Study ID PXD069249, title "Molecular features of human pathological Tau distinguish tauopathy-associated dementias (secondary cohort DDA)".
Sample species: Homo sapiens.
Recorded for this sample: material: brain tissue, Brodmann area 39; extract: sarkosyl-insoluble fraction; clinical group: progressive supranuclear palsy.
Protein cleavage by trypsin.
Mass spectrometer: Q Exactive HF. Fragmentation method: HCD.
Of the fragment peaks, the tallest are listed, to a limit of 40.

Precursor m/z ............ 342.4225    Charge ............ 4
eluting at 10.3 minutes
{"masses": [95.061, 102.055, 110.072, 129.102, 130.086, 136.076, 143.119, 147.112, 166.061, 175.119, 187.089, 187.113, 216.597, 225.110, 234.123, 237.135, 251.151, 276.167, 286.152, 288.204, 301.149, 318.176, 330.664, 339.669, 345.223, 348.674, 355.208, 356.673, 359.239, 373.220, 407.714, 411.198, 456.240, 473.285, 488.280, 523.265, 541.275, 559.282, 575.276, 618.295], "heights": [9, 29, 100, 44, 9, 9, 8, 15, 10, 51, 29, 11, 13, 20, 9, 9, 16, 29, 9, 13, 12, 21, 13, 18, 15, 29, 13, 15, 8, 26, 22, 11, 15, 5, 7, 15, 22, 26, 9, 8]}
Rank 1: KGDQELHGEPTR (prob. 99%)
Elemental formula: C56H91N19O21
Explained intensity: 52%
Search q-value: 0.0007
Protein: Cell adhesion molecule 3 (CADM3, Q8N126)
Residues: 167-178
Protein's organism: Homo sapiens
Precursor neutral mass: 1365.661 Da
Annotated peaks: immonium H 110.072, y1 175.119, y2 276.167, immonium E 102.055, y6 2+ 348.674, y5 559.282, y3 373.220, y5-H2O 541.275, y6-H2O 2+ 339.669, internal LH 251.151, y3-H2O 355.208, b3 301.149, y3 2+ 187.113, b4-H2O 411.198